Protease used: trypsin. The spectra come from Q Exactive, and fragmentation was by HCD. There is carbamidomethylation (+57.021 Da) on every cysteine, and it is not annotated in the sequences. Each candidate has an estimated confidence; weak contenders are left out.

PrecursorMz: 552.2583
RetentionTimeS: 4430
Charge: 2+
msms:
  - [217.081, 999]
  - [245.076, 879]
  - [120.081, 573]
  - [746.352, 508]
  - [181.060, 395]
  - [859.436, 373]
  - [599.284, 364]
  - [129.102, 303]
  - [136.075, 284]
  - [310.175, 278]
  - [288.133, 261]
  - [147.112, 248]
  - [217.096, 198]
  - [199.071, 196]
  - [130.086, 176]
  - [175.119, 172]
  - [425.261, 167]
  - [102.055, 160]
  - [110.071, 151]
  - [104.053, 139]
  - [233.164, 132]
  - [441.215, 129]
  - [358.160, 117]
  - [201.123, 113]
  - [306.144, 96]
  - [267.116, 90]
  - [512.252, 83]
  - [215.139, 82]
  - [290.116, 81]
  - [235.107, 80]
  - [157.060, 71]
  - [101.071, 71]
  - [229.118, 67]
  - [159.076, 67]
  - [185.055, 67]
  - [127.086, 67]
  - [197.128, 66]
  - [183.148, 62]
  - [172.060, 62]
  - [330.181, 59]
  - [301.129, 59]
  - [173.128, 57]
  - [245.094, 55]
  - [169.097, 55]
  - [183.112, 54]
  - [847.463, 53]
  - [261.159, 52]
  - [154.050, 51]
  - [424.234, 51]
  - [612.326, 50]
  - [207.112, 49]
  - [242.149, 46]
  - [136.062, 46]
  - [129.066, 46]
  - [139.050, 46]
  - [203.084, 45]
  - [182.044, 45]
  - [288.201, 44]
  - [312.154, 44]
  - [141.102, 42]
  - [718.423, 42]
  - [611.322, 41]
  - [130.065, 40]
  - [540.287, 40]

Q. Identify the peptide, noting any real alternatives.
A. DELFSAMYK (confidence 0.99)

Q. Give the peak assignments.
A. 102.055 = immonium E | 104.053 = immonium M | 120.081 = immonium F | 129.102 = y1-H2O | 130.086 = y1-NH3 | 136.075 = immonium Y | 147.112 = y1 | 159.076 = int SA | 203.084 = int AM | 207.112 = int FS-CO | 217.081 = a2 | 217.096 = int FS-H2O | 233.164 = int LF-CO | 235.107 = int FS | 245.076 = b2 | 261.159 = int LF | 288.133 = int FSA-H2O | 290.116 = int SAM | 306.144 = int FSA | 310.175 = y2 | 358.160 = b3 | 441.215 = y3 | 512.252 = y4 | 599.284 = y5 | 746.352 = y6 | 859.436 = y7

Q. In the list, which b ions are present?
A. b2 and b3.